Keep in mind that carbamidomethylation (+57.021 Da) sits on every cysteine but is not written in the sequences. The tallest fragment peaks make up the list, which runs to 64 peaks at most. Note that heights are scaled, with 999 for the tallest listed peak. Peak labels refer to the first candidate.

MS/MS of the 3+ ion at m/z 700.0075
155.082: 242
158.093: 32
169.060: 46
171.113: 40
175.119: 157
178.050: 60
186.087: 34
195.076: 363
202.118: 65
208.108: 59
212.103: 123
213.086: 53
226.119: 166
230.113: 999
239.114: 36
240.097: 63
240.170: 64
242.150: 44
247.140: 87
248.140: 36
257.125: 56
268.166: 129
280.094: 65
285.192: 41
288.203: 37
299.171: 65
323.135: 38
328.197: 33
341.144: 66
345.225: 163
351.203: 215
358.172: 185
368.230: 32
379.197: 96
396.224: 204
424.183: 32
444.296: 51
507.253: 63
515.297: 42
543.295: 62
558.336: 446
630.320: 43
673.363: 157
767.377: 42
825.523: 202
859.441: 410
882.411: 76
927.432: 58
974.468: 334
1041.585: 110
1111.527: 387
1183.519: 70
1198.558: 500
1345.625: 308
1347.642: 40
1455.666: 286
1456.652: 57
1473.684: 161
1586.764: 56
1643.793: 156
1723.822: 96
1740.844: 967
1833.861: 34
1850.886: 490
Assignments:
y1	175.119
y2	288.203
y3	345.225
y4	444.296
y5	558.336
y6	673.363
y7	859.441
y8	974.468
y9	1111.527
y10	1198.558
y11	1345.625
y12	1473.684
y13	1586.764
y14	1643.793
y15	1740.844
b2	230.113
b3	358.172
y1-NH3	158.093
y3-NH3	328.197
y12-H2O	1455.666
y12-NH3	1456.652
y15-NH3	1723.822
y16-H2O	1850.886
b2-H2O	212.103
b2-NH3	213.086
b3-NH3	341.144
a2	202.118
int(PG)	155.082
int(GI)	171.113
int(QP)	226.119
int(IQ)	242.150
int(QQ)	257.125
int(PGI)	268.166
int(GIQ)	299.171
int(QPGI)	396.224
int(PGIQF)	543.295
int(PGIQFS)	630.320
Candidate: TQQPGIQFSHDWDNVGLR
Match confidence: 99%
Calculated monoisotopic mass: 2097.0028 Da
Precursor mass error: -1.0 ppm
Cleavages seen: 16 of 17
Protein match: Dibenzothiophene desulfurization enzyme C (BJF96_g8275, A0A2J8BUJ7)
Species: Verticillium dahliae

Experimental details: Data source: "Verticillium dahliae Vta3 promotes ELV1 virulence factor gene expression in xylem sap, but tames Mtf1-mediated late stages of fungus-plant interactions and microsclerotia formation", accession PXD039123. Taxon: Verticillium dahliae JR2. The study examines how the transcription factor Vta3 of the tomato wilt fungus Verticillium dahliae controls virulence genes and the regulator Mtf1. For proteomics, GFP-Trap pull-downs from the wild type, a free-GFP strain and a Vta3-GFP strain tested whether Mtf1 co-purifies with Vta3. The peptides result from digestion with trypsin. Data acquired on Q Exactive HF. Fragments with a clear isotope pattern were recalculated as singly charged ions.